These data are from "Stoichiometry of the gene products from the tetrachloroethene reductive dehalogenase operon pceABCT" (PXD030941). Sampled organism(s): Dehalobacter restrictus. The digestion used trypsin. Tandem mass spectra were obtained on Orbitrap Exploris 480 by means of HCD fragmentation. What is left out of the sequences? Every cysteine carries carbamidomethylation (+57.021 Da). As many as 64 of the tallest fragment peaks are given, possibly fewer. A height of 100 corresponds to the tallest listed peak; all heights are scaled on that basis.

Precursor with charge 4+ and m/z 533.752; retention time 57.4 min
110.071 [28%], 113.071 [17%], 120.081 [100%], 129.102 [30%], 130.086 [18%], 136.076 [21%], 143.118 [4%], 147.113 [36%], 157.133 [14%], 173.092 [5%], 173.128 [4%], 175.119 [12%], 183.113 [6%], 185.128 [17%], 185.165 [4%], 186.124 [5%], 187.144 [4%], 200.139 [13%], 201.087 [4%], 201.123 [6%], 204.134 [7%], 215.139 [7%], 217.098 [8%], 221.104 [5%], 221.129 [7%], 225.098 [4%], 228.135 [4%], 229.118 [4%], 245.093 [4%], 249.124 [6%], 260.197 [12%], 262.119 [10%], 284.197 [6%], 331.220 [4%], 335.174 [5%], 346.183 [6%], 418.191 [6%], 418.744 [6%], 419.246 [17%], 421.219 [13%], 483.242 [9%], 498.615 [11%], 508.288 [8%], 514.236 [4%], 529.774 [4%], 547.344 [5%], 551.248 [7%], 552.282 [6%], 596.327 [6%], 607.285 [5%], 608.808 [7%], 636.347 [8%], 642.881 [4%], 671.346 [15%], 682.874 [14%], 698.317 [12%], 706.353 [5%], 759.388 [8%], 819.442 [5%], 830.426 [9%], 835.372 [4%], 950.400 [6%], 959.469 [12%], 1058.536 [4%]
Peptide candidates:
  FNIENSHININ[+0.9840]HFSEMGK: more likely than not
  FNIEN[+0.9840]SHININHFSEMGK: less likely
  FNIENSHIN[+0.9840]INHFSEMGK: less likely
The site of the modification is ambiguous.
Observed mass: 2130.979 Da
Interpreted peaks for the first candidate: imm(H) (110.071) | imm(F) (120.081) | y1-H2O (129.102) | y1-NH3 (130.086) | y1 (147.113) | y2-H2O (186.124) | y2 (204.134) | b2-NH3 (245.093) | b2 (262.119) | y3 (335.174) | y7++ (418.191) | y5 (551.248) | y6 (698.317) | y7 (835.372) | y8 (950.400)